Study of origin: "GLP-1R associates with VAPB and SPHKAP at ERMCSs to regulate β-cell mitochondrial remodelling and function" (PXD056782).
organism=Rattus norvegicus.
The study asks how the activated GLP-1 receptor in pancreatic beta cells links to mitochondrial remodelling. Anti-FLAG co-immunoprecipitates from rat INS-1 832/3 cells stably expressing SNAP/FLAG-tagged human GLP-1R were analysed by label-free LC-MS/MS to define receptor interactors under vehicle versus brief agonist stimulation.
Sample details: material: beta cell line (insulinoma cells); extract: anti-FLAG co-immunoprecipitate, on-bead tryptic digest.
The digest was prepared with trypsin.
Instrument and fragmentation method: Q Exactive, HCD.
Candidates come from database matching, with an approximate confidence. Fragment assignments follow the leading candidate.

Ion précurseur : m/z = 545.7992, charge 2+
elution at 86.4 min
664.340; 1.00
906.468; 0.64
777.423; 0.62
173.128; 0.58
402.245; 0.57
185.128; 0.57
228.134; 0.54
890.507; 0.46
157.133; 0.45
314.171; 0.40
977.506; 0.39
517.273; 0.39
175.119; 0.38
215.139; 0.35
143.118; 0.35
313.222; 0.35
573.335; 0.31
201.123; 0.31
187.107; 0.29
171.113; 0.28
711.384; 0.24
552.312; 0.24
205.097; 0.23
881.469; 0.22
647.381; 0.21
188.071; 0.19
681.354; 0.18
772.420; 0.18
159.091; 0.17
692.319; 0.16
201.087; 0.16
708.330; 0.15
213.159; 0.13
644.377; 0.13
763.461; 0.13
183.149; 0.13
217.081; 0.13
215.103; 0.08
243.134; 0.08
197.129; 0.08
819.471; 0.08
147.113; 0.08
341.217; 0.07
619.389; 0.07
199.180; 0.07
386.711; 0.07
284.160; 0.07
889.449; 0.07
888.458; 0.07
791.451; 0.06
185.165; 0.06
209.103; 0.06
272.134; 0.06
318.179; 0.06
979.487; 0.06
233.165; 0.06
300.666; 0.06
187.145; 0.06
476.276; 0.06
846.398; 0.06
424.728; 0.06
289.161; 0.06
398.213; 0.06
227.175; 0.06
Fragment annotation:
  157.133 a2+
  175.119 y1+
  185.128 b2+
  201.087 int AE
  215.139 int EL-CO
  228.134 int LN
  243.134 int EL
  272.134 y2-NH3+
  289.161 y2+
  314.171 b3+
  402.245 y3+
  517.273 y4+
  664.340 y5+
  777.423 y6+
  888.458 y7-H2O+
  889.449 y7-NH3+
  906.468 y7+
  977.506 y8+
Peptide call: LAELFDLNR
Posterior probability: 0.99
Modifications: none; Monoisotopic mass: 1089.5819 Da; Precursor error: +1.8 ppm; Intensity explained: 48%; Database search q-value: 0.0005; Protein match: Kelch-like protein 22 (Klhl22, D3ZZC3); Residues: 158-166; Taxon: Rattus norvegicus; Order not fixed by the main ion series: none